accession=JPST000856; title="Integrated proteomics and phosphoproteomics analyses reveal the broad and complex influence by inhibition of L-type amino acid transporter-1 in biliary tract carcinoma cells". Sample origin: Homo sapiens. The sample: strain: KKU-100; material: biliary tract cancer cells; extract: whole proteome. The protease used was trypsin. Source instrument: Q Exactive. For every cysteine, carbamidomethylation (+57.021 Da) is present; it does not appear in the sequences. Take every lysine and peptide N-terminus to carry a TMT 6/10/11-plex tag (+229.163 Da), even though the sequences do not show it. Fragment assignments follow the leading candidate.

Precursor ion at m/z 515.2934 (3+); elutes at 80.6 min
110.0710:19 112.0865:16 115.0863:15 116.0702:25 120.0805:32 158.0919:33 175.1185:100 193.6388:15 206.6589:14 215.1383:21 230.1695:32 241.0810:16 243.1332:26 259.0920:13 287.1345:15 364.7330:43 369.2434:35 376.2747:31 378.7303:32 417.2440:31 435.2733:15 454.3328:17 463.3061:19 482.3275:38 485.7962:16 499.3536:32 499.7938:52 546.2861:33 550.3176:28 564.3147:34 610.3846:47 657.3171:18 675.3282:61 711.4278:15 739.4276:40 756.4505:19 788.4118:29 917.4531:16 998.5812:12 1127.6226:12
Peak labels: 175.1185: y1; 675.3282: y5; 499.7938: b6^2+; 610.3846: b3-NH3; 739.4276: b4-NH3; 482.3275: b2-NH3; 564.3147: b7^2+; 158.0919: y1-NH3; 546.2861: y4; 378.7303: b4^2+; 230.1695: whole tag; 499.3536: b2; 417.2440: y3; 788.4118: y6; 243.1332: int. EI; 215.1383: int. EI-CO; 756.4505: b4; 657.3171: y5-H2O; 112.0865: R-NH3 immonium; 917.4531: y7; 241.0810: int. EE-H2O; 435.2733: b5^2+; 193.6388: b1^2+; 287.1345: y2-NH3; 259.0920: int. EE; 1127.6226: b7; 998.5812: b6
Best candidate: RLQEIEELER
Estimated probability: 0.99
Calculated mass: 1542.8569 Da
Protein: SRSF protein kinase 2 (SRPK2, P78362)
Neutral mass: 1542.858 Da
Order not fixed by the main ion series: L8-E9